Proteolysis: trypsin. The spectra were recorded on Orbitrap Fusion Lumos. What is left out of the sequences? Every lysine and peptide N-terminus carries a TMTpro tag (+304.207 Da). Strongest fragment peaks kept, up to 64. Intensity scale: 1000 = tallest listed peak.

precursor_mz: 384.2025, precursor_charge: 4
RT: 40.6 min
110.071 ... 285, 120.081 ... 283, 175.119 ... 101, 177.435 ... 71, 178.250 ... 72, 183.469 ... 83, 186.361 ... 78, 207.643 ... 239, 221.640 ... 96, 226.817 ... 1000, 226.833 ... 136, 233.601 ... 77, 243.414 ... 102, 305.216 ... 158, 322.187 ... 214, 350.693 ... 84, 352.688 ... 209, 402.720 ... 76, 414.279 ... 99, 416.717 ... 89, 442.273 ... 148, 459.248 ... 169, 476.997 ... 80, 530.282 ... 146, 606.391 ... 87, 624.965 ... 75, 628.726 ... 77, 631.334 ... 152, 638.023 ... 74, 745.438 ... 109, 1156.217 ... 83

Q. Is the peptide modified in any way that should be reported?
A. Negative.

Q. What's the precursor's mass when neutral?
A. The calculation (m/z − 1.00728) × 4 returns 1532.781 Da.

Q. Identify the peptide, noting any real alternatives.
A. HFDQATAHFR, probability 0.99

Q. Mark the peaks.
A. 110.071 imm H; 120.081 imm F; 322.187 y2; 352.688 b3++; 459.248 y3; 305.216 intact tag; 631.334 y5; 442.273 b1; 530.282 y4; 175.119 y1; 414.279 a1; 221.640 b1++; 416.717 b4++; 177.435 y4+++

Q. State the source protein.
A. Adventurous gliding motility protein U (agmU, Q6MPL7), residues 604 to 613.

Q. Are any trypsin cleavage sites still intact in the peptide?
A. No.